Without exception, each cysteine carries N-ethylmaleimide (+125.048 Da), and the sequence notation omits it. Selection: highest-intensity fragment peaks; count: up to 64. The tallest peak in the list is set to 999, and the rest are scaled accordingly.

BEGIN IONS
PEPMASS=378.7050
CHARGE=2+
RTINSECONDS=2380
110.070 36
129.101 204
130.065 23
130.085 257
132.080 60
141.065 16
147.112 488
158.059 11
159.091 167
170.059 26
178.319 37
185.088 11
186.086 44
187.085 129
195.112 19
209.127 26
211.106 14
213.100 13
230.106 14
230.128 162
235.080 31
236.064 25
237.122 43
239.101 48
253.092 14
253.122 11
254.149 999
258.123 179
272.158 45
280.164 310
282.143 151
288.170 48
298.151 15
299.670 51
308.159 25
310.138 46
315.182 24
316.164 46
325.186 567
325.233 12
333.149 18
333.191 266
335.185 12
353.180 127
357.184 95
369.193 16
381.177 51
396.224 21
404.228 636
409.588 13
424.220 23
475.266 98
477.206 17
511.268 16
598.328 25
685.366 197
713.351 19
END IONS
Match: AD(-18.01)LAAWK [strong, 90%]
PTMs: dehydration on D2; Theoretical neutral mass: 755.3966 Da; Matched intensity: 76%; Bonds covered: 5 of 6; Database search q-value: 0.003
Assignments: [(147.11, "y1"), (333.19, "y2"), (404.23, "y3"), (475.27, "y4"), (685.37, "y6"), (282.14, "b3"), (353.18, "b4"), (424.22, "b5"), (129.10, "y1-18"), (130.09, "y1-17"), (315.18, "y2-18"), (316.16, "y2-17"), (141.07, "a2"), (254.15, "a3"), (325.19, "a4"), (396.22, "a5"), (211.11, "int. D(-18.01)L"), (230.13, "int. AW-28"), (258.12, "int. AW"), (159.09, "Imm-W")]

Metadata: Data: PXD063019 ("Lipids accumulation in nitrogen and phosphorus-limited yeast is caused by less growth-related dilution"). Species in the dataset: Yarrowia lipolytica and Rhodotorula toruloides. Recorded for this sample: strain: IFO0880; material: cells; method: label-free data-dependent acquisition, Orbitrap Fusion Lumos. The digest was prepared with trypsin. Fragmentation | HCD.